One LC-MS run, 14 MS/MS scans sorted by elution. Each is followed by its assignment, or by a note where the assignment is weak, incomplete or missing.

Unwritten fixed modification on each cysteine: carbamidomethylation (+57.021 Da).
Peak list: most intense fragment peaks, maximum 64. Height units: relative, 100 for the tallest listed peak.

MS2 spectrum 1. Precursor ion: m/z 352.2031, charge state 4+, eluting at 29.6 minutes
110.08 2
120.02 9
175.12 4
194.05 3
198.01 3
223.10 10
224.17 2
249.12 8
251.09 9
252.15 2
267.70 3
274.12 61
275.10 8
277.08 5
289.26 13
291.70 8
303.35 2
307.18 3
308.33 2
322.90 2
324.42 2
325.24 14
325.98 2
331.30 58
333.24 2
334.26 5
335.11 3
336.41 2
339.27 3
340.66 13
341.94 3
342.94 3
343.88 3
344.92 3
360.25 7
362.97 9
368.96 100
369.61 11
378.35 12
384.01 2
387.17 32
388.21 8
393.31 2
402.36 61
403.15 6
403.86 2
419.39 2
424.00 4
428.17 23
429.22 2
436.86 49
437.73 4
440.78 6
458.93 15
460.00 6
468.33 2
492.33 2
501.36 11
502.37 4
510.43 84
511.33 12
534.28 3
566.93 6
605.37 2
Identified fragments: y1 +R = 175.12; y2 +V = 274.12; y3 +I = 387.17; y4 +F = 534.28; y9^3 = 402.36; b7^2 = 436.86; b7^3 = 291.70; b8^2 +F = 510.43; b8^3 = 340.66; b9^2 +I = 566.93; b9^3 = 378.35; b4-H2O = 468.33; b8-H2O^2 = 501.36; b7-NH3^2 or b7-H2O^2 = 428.17; immonium F = 120.02; y3 isotope = 388.21
Top hit: SNKRTDK[+42.0106]FIVR
Confidence: 0.75
Runners-up: SNK[+42.0106]RTDKFIVR [0.15]
Positional isomers that this scan does not fully resolve.

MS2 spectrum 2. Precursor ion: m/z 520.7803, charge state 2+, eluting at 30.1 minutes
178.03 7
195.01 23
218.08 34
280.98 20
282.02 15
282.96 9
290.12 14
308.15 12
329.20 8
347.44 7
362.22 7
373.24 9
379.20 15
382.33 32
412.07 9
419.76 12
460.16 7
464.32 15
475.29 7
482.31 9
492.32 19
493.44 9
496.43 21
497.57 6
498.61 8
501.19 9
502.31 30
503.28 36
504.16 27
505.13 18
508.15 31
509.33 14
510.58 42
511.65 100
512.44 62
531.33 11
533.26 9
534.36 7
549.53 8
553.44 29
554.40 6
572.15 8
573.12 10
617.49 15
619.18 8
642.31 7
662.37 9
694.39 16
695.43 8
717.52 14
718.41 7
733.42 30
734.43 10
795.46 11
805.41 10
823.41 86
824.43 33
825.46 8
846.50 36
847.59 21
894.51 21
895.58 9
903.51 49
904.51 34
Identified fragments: none
Top hit: no reliable match

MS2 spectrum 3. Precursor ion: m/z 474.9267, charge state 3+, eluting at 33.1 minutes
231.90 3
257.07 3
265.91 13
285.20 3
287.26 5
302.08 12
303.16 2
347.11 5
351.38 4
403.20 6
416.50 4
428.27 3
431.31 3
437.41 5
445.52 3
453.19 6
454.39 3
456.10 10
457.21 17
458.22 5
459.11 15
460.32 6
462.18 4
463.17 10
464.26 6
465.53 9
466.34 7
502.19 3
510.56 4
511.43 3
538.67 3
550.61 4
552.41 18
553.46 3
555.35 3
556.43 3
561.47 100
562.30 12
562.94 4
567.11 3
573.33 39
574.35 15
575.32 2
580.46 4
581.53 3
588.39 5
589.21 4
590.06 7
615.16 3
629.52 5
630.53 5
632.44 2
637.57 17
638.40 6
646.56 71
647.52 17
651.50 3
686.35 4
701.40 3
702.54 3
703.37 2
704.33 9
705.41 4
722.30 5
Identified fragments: y5 = 573.33; y6 +K = 701.40; y10^2 = 561.47; y11^2 +K[+42.0106] = 646.56; b2 +MK[+42.0106] = 302.08; b3 +T = 403.20; b6 +FTA = 722.30; y10-H2O^2 = 552.41; y11-H2O^2 = 637.57; b6-H2O = 704.33; b8-H2O^2 = 465.53; y5 isotope = 574.35; b6-H2O isotope = 705.41
Top hit: MK[+42.0106]TFTAKPETVK
Confidence: 0.98
Runners-up: none close

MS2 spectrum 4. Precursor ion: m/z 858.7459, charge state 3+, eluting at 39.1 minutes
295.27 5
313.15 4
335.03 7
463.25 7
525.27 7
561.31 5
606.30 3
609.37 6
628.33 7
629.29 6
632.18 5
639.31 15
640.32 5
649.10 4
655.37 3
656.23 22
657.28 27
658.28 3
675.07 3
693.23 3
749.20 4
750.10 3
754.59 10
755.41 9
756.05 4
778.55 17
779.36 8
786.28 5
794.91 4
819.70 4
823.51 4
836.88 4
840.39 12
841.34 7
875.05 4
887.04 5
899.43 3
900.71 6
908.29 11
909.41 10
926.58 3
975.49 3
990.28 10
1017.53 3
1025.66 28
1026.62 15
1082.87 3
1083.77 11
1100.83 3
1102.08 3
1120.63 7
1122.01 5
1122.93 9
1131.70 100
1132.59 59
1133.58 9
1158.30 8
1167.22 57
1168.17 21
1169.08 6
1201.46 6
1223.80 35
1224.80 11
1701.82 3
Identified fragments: y2 +CR = 335.03; y4 +PE = 561.31; y5 +A = 632.18; y7^2 +HR = 463.25; y9^2 +YE = 609.37; y13 = 1701.82; y15^2 +YN = 990.28; y16^2 +A = 1025.66; y17^2 +D = 1082.87; y18^2 +P = 1131.70; y19^2 +A = 1167.22; y19^3 = 778.55; y20^2 +L = 1223.80; b3 +KLA = 313.15; b5 +PD = 525.27; b19^2 = 1120.63; y14-H2O^2 = 899.43; y19-H2O^2 = 1158.30; b3-H2O = 295.27; y14^2 or y7-NH3 = 908.29; y18-H2O^2 or y18-NH3^2 = 1122.93
Top hit: KLAPDAYNNQIEYEHRAPECR
Confidence: 0.99
Runners-up: none close
Organism: Homo sapiens

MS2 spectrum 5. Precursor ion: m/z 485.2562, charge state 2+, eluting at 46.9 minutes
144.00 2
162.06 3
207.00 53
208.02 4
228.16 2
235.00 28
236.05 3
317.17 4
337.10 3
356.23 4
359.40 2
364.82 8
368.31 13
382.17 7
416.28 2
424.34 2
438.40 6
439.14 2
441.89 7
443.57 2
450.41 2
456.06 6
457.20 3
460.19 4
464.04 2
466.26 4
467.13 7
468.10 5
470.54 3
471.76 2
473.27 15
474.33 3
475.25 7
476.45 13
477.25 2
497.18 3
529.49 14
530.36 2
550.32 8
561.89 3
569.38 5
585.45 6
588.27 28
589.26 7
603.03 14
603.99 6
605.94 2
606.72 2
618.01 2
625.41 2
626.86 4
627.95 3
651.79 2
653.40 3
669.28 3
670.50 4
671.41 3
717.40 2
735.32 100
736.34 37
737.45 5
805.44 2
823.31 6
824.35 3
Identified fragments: y2 +K[+42.0106]K = 317.17; y3 +V = 416.28; y4 +G = 473.27; y5 +D = 588.27; y6 +F = 735.32; y6^2 = 368.31; b2 +SF = 235.00; b3 +F = 382.17; b4 +D = 497.18; b7 +GVK[+42.0106] = 823.31; y6-H2O = 717.40; a2 = 207.00; p-H2O^2 = 476.45; y4 isotope = 474.33; y5 isotope = 589.26; y6 isotope = 736.34; b7 isotope = 824.35
Top hit: SFFDGVK[+42.0106]K
Confidence: 0.99
Runners-up: none close

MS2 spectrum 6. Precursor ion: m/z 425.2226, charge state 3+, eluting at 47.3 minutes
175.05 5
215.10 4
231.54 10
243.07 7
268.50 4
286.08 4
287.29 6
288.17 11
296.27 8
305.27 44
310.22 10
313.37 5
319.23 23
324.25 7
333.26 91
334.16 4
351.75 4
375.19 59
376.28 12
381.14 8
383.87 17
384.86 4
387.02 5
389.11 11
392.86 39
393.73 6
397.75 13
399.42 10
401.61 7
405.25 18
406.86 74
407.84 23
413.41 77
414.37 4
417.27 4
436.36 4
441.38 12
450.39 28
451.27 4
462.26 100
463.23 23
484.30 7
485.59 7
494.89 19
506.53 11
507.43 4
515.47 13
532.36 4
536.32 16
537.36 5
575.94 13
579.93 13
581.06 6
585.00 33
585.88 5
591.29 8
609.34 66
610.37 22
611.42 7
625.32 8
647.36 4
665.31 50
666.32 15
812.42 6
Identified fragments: y1 +R = 175.05; y2 +L = 288.17; y3 +S = 375.19; y4 +S = 462.26; y5 +F = 609.34; y5^2 = 305.27; y8^2 +HLE = 494.89; y9^2 +K[+42.0106] = 579.93; b2 +DK[+42.0106] = 286.08; b4 +HL = 536.32; b5 +E = 665.31; b5^2 = 333.26; b6 +F = 812.42; b6^2 = 406.86; b7^2 +S = 450.39; y5-H2O = 591.29; y5-H2O^2 = 296.27; b3-H2O = 405.25; b6-H2O^2 = 397.75; b7-H2O^2 = 441.38; y3 isotope = 376.28; y4 isotope = 463.23; b4 isotope = 537.36; y5 isotope = 610.37; b5 isotope = 666.32
Top hit: DK[+42.0106]HLEFSSLR
Confidence: 0.99
Runners-up: none close
Organism: Homo sapiens

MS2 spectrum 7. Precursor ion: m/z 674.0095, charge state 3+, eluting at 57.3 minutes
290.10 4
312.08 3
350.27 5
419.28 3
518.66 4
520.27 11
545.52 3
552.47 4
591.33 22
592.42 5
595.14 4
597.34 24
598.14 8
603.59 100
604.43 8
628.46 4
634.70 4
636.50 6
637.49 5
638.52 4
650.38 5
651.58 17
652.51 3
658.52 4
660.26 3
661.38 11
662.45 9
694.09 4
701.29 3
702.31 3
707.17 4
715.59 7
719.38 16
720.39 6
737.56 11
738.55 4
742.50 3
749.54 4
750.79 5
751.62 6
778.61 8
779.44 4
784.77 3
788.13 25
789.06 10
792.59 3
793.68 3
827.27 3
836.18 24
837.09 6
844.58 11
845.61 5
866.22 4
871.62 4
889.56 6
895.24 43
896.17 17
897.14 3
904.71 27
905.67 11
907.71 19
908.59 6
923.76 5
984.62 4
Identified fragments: y2 +DR = 290.10; y3 +E = 419.28; y4 +T = 520.27; y5 +A = 591.33; y6 +Q = 719.38; y7 +K[+42.0106] = 889.56; y12^2 = 778.61; y13^2 +D = 836.18; y14^2 +H = 904.71; y14^3 = 603.59; b3 +IVH = 350.27; b5 +DY = 628.46; b8 +KDI = 984.62; b10^2 +FK[+42.0106] = 651.58; y5 isotope = 592.42; y6 isotope = 720.39
Top hit: IVHDYKDIFK[+42.0106]QATEDR
Confidence: 0.99
Runners-up: none close
Organism: Homo sapiens

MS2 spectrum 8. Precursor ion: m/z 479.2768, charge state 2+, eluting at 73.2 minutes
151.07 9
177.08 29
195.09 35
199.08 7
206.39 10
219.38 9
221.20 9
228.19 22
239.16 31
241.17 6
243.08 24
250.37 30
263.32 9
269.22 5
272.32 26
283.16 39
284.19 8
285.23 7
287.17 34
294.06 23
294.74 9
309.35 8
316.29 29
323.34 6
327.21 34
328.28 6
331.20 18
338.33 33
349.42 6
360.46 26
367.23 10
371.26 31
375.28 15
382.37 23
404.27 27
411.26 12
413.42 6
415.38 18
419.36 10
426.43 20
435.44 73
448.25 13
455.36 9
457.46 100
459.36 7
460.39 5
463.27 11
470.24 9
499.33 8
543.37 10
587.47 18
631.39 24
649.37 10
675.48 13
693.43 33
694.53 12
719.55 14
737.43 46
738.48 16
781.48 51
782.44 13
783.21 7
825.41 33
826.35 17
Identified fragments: none
Top hit: not identified

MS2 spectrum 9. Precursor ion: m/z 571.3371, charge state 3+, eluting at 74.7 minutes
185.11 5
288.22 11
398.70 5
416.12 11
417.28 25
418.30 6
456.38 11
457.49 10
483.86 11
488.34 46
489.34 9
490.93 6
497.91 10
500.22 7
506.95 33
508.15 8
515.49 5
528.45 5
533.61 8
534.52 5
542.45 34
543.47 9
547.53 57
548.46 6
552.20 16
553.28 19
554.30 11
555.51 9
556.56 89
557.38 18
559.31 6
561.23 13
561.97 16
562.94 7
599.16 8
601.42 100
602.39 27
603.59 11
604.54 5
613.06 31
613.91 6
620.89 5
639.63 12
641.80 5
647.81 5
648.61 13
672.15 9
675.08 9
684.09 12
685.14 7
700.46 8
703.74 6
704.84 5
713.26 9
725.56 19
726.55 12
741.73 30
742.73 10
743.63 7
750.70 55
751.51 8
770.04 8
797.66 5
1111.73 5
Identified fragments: y2 +LR = 288.22; y3 +E = 417.28; y4 +A = 488.34; y5 +L = 601.42; y6 +V = 700.46; y9^2 +IDT = 515.49; y13^2 = 750.70; b7^2 = 398.70; b8^2 +D = 456.38; b9^2 +T = 506.95; b10 +V = 1111.73; b10^2 = 556.56; b11^2 +L = 613.06; b12^2 +A = 648.61; b13^2 +E = 713.26; y12-H2O^2 = 684.09; b9-H2O^2 = 497.91; b10-H2O^2 = 547.53; b12-H2O^2 = 639.63; a2 = 185.11; y3 isotope = 418.30; y4 isotope = 489.34; y5 isotope = 602.39
Top hit: VIDK[+42.0106]KGIDTVLAELR
Confidence: 0.60
Runners-up: VIDKK[+42.0106]GIDTVLAELR [0.35]
Positional isomers that this scan does not fully resolve.

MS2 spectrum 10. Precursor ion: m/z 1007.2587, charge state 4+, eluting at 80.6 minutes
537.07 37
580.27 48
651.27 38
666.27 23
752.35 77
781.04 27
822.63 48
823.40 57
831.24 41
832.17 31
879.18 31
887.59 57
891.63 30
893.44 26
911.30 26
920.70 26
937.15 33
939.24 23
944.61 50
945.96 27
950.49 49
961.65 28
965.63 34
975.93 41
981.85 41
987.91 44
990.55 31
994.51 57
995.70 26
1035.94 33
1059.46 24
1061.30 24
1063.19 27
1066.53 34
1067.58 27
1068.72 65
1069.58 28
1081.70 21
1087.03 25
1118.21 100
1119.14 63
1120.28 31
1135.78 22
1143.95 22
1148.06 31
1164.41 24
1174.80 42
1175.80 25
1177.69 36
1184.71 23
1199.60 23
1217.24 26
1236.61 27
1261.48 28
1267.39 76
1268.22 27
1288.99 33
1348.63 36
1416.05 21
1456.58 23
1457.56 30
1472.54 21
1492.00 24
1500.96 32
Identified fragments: y6 = 580.27; y7 +A = 651.27; y8 +T = 752.35; y9 +A = 823.40; y11 +GW = 1066.53; y19^2 = 961.65; y21^2 +TI = 1068.72; y22^2 +V = 1118.21; y23^2 +I = 1174.80; y26^3 +NNT = 893.44; y28^2 +SF = 1456.58; y29^2 +A = 1492.00; y35^3 = 1199.60; b18^2 = 945.96; y11 isotope = 1067.58
Top hit: QVSDGVAHIHASFNNTIVTITDRQGNALGWATAGGSGFR
Confidence: 0.90
Runners-up: none close

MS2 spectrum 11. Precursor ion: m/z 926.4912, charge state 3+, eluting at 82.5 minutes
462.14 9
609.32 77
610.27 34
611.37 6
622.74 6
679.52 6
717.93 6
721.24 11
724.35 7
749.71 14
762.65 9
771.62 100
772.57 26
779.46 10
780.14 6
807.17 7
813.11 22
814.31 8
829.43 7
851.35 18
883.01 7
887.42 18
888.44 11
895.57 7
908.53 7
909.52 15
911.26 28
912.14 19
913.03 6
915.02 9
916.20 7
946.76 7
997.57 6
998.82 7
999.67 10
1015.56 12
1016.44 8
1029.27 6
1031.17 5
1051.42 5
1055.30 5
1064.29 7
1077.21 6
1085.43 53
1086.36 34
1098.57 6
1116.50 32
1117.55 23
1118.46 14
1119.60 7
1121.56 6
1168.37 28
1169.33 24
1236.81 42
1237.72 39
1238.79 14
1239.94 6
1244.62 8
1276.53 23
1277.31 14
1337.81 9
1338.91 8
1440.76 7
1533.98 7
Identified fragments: none
Top hit: no confident match

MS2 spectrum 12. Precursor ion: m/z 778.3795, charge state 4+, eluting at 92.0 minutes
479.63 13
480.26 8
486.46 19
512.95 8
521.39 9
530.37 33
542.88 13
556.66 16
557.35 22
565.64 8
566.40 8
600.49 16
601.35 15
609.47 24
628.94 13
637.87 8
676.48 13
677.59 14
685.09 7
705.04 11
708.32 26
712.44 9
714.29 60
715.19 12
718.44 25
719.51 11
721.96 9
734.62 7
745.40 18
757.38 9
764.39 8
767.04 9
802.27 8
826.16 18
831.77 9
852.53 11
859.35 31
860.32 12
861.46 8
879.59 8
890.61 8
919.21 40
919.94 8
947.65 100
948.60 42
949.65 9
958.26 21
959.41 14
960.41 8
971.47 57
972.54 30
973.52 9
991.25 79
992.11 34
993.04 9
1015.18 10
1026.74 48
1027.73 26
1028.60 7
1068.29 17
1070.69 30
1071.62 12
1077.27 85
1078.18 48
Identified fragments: y13^2 = 826.16; y14^2 +E = 890.61; y15^2 +G = 919.21; y16^2 +G = 947.65; y17^2 +S = 991.25; y18^2 +A = 1026.74; y18^3 = 685.09; y19^2 +T = 1077.27; b7 = 745.40; b8 +G = 802.27; b9 +G = 859.35; b13^2 = 609.47; b14^2 +G = 637.87; b19^2 = 879.59; b4 or b11^2 = 530.37; b9 isotope = 860.32
Top hit: HFMNASGGGVTASGGEAILQAEFVRDWFR
Confidence: 0.99
Runners-up: none close

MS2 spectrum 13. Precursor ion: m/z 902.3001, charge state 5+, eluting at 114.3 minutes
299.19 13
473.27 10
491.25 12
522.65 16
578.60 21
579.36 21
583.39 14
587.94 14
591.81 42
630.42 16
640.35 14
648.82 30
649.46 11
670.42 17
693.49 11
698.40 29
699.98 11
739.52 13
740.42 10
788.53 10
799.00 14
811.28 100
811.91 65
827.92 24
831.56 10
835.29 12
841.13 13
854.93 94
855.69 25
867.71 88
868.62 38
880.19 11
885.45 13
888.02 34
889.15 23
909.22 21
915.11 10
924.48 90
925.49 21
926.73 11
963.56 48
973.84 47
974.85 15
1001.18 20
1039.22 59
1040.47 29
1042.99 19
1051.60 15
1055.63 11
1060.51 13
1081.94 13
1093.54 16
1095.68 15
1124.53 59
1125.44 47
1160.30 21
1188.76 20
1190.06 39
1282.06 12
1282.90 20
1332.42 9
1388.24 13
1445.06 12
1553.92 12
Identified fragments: y18^2 = 1039.22; y19^2 +I = 1095.68; y20^2 +G = 1124.53; y21^2 +E = 1188.76; y22^3 +W = 854.93; y23^3 +V = 888.02; y24^2 +L = 1388.24; y25^3 +I = 963.56; y26^3 +L = 1001.18; y32^3 = 1190.06; b11^2 = 591.81; b16^2 = 867.71; b18^2 +LV = 973.84; b22^3 or b15^2 = 811.28; b17^2 or b8-NH3 = 924.48
Top hit: ERAGHTCEAAVIVILILVWEGIPLSLADKLYSELTETLRK
Confidence: 0.90
Runners-up: none close
Organism: Homo sapiens

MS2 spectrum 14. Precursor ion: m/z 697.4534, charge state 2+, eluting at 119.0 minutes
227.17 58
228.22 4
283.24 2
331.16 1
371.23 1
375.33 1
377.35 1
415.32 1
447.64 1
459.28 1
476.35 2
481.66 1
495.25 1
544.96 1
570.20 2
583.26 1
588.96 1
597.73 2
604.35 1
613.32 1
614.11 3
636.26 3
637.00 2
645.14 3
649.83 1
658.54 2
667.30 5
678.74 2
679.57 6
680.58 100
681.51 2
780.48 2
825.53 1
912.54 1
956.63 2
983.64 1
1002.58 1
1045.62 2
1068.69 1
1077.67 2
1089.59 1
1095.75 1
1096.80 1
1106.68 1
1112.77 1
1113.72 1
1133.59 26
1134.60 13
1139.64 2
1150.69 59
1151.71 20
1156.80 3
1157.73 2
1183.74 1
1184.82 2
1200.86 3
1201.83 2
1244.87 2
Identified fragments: none
Top hit: no confident match

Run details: Cleavage enzyme: trypsin. Setup: LTQ Orbitrap Elite, CID. Low-resolution MS/MS; allow 0.5 m/z on fragment masses.